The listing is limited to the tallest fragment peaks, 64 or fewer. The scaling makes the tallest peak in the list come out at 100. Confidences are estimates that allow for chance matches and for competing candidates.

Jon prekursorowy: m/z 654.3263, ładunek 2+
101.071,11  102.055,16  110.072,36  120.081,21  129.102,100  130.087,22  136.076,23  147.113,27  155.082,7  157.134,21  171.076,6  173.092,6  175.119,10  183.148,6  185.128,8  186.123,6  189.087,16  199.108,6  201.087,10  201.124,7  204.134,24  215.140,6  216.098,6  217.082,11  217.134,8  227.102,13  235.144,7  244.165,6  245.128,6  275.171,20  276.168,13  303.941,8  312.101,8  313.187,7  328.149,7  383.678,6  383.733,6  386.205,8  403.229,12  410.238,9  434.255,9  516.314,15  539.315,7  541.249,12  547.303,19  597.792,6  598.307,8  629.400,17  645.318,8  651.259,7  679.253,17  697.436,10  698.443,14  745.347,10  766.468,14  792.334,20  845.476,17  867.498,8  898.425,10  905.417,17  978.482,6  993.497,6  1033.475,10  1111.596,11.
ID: C[+39.9949]APETHLIQAGK
How sure: 75%
Precursor neutral mass: 1306.638 Da
Fragment ions:
101.071,11(imm Q)  102.055,16(imm E)  110.072,36(imm H)  120.081,21(unassigned)  129.102,100(y1-18)  130.087,22(y1-17)  136.076,23(unassigned)  147.113,27(y1)  155.082,7(unassigned)  157.134,21(unassigned)  171.076,6(unassigned)  173.092,6(unassigned)  175.119,10(unassigned)  183.148,6(unassigned)  185.128,8(unassigned)  186.123,6(y2-18)  189.087,16(unassigned)  199.108,6(unassigned)  201.087,10(unassigned)  201.124,7(unassigned)  204.134,24(y2)  215.140,6(unassigned)  216.098,6(unassigned)  217.082,11(unassigned)  217.134,8(unassigned)  227.102,13(unassigned)  235.144,7(unassigned)  244.165,6(unassigned)  245.128,6(unassigned)  275.171,20(y3)  276.168,13(unassigned)  303.941,8(unassigned)  312.101,8(b3)  313.187,7(internal IQA)  328.149,7(internal PET)  383.678,6(unassigned)  383.733,6(y7(2+))  386.205,8(y4-17)  403.229,12(y4)  410.238,9(unassigned)  434.255,9(y8(2+))  516.314,15(y5)  539.315,7(unassigned)  541.249,12(unassigned)  547.303,19(y10(2+))  597.792,6(unassigned)  598.307,8(unassigned)  629.400,17(y6)  645.318,8(precursor-18(2+))  651.259,7(a6)  679.253,17(b6)  697.436,10(unassigned)  698.443,14(unassigned)  745.347,10(unassigned)  766.468,14(unassigned)  792.334,20(b7)  845.476,17(unassigned)  867.498,8(y8)  898.425,10(unassigned)  905.417,17(b8)  978.482,6(unassigned)  993.497,6(unassigned)  1033.475,10(b9)  1111.596,11(unassigned).

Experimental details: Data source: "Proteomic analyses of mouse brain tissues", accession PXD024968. Sample source (organism): Mus musculus. Protein cleavage by trypsin. Mass spectrometer Q Exactive HF, fragmentation HCD.